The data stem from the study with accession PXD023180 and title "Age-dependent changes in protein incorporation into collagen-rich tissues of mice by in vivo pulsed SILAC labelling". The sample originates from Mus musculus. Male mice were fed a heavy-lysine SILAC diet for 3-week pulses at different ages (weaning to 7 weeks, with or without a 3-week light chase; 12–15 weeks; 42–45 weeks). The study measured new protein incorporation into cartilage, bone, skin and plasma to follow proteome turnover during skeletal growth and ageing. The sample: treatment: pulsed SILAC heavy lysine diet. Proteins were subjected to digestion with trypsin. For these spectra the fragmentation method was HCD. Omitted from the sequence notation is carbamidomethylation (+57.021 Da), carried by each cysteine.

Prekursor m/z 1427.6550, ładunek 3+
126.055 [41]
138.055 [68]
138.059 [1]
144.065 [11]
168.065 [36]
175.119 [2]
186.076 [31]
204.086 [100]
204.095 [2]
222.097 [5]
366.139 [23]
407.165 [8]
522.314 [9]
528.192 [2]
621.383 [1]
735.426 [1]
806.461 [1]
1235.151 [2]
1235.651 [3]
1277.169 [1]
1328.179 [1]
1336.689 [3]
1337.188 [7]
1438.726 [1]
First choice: LGLSFNSITVMENGSLANVPHLR carrying about 1810 Da of N-glycan of unsettled composition, taking the precursor as the M+2 isotope peak (confidence 0.90)
Measured neutral mass: 4279.943 Da
Interpreted peaks: 138.055: HexNAc fragment, 144.065: HexNAc fragment, 168.065: HexNAc-2H2O, 175.119: y1+, 186.076: HexNAc-H2O, 204.086: HexNAc, 366.139: HexHexNAc, 522.314: y4+, 528.192: Hex2HexNAc, 621.383: y5+, 735.426: y6+, 806.461: y7+, 1235.151: Y0++, 1235.651: Y0++ M+1, 1336.689: Y1++, 1337.188: Y1++ M+1